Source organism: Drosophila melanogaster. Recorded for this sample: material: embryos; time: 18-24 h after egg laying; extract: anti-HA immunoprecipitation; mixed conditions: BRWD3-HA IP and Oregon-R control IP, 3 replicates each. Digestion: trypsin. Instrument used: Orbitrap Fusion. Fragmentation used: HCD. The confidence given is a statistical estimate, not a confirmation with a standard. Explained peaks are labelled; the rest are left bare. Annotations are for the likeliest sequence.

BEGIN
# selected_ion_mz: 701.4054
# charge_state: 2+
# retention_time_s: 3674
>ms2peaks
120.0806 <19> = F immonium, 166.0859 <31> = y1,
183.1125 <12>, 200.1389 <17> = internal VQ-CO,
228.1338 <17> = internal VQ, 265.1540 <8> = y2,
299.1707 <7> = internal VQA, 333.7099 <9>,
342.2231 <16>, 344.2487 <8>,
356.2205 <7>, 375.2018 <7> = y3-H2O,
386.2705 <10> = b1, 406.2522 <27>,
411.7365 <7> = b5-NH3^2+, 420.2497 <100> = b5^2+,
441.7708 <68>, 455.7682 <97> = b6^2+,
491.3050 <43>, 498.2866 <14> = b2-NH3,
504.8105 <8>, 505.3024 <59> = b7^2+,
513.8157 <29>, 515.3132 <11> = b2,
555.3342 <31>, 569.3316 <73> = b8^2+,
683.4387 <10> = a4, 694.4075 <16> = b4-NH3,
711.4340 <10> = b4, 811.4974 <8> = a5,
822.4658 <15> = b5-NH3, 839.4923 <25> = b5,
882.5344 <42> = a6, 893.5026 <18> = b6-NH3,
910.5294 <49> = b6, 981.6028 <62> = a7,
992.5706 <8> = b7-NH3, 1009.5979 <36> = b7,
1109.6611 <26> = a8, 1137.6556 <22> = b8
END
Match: (tmt)-REPVQAVQVF, 99%
Formula: C61[13C]4H105N16[15N]O17
Monoisotopic mass: 1400.7979 Da
Bonds covered: 8 of 9
From protein: Small ribosomal subunit protein uS9 (RpS16, Q9W237)
Residues: 6-15
Protein's organism: Drosophila melanogaster
Observed mass: 1400.796 Da
Residues whose order the peaks leave open: P3-V4